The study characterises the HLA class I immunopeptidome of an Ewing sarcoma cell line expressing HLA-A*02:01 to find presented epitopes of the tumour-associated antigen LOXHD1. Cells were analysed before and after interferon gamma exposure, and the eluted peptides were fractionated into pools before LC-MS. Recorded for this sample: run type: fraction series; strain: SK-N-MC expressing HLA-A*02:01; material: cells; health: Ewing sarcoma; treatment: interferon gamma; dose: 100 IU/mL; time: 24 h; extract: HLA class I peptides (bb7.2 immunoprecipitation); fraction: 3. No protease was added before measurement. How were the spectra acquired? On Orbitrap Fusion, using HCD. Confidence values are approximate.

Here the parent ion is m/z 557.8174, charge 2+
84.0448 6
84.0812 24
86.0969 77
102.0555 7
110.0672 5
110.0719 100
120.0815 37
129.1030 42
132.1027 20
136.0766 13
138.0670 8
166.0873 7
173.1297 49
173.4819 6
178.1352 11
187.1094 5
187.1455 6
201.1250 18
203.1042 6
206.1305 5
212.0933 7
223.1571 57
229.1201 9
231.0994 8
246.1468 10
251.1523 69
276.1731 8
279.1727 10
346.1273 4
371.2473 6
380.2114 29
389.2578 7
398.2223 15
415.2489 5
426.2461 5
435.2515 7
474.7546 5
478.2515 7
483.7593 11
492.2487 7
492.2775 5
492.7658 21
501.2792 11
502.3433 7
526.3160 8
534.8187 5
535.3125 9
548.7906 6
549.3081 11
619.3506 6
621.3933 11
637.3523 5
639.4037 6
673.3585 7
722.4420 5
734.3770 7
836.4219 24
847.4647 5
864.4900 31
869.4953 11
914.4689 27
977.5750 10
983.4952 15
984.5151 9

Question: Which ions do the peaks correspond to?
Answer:
* 110.0719 = immonium H
* 86.0969 = immonium L/I
* 251.1523 = b2
* 223.1571 = a2
* 120.0815 = immonium F
* 864.4900 = y7
* 380.2114 = b3-H2O
* 84.0812 = immonium K-NH3
* 132.1027 = y1
* 398.2223 = b3
* 621.3933 = b5-H2O
* 549.3081 = precursor-NH3^2
* 483.7593 = b8-NH3^2
* 869.4953 = b7
* 246.1468 = y2
* 977.5750 = y8
* 229.1201 = y2-NH3
* 276.1731 = int. FK
* 526.3160 = b4
* 231.0994 = int. TE
* 435.2515 = b7^2
* 389.2578 = int. LFK
* 102.0555 = immonium E
* 502.3433 = int. LFKI
* 639.4037 = b5
* 203.1042 = int. TE-CO
* 84.0448 = immonium E-H2O
* 847.4647 = y7-NH3
* 426.2461 = b7-H2O^2
* 722.4420 = b6-H2O
* 492.2775 = b8^2

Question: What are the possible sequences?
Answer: HLFKITENI
How sure: 99%
Probable co-eluting peptide: SLSEKQYFL/2 at m/z 557.79, with b2 201.1250, y2 279.1727, b6 673.3585, b7 836.4219, y7 914.4689, b8 983.4952